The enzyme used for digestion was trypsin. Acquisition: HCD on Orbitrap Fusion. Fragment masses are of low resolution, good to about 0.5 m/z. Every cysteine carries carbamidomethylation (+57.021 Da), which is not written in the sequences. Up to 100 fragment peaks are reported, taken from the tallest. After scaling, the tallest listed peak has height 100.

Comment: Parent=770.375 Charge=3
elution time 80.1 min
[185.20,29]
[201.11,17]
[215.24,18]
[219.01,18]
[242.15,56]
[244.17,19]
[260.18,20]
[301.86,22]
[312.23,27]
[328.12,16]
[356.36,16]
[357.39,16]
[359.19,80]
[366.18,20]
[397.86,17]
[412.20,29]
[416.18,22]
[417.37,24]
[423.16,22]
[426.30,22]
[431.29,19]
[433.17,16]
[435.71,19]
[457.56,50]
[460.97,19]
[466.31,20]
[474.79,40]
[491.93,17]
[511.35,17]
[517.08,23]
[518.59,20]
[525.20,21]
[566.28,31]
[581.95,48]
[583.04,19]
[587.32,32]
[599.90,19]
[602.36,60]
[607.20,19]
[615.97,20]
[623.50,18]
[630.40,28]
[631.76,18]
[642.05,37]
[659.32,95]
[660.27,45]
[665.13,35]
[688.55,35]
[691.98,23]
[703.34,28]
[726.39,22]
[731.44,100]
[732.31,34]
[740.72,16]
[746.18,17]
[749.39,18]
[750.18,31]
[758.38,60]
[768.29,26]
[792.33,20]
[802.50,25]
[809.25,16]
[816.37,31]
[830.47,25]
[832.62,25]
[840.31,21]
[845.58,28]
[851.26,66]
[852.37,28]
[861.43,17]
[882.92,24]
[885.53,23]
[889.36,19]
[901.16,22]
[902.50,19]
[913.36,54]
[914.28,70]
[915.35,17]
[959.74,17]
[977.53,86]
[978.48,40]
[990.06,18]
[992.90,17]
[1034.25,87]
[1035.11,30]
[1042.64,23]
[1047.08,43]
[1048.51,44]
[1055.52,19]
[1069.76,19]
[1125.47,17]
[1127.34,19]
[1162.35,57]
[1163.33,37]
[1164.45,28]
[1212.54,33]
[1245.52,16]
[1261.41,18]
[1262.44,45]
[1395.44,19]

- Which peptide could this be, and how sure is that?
  TYREDWPVDVAM(ox)VTLSAPDK
Posterior probability: 0.99

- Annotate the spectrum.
  731.44 -> y7 | 977.53 -> y9 | 359.19 -> y3 | 851.26 -> b6 | 1162.35 -> b9 | 581.95 -> b9²⁺ | 1262.44 -> y12 | 1048.51 -> y10 | 474.79 -> b7²⁺ | 978.48 -> y9 13C | 1163.33 -> b9 13C | 665.13 -> b5 | 732.31 -> y7 13C | 412.20 -> y4-H2O | 630.40 -> y6 | 852.37 -> b6 13C | 830.47 -> y8 | 517.08 -> y5 | 426.30 -> b6²⁺ | 525.20 -> y10²⁺ | 840.31 -> b14²⁺ | 366.18 -> y7²⁺ | 1261.41 -> b10 | 631.76 -> y12²⁺ or b10²⁺ | 740.72 -> b12²⁺

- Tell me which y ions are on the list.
  y3, y5, y6, y7, y8, y9, y10 and y12.

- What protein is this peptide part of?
  4-hydroxybutyrate coenzyme A transferase (cat, D6GQD7), residues 107 to 126.

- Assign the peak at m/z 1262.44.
  m/z 1262.44 is assigned as y12, that is, the last 12 residues (DVAMVTLSAPDK), charge 1+.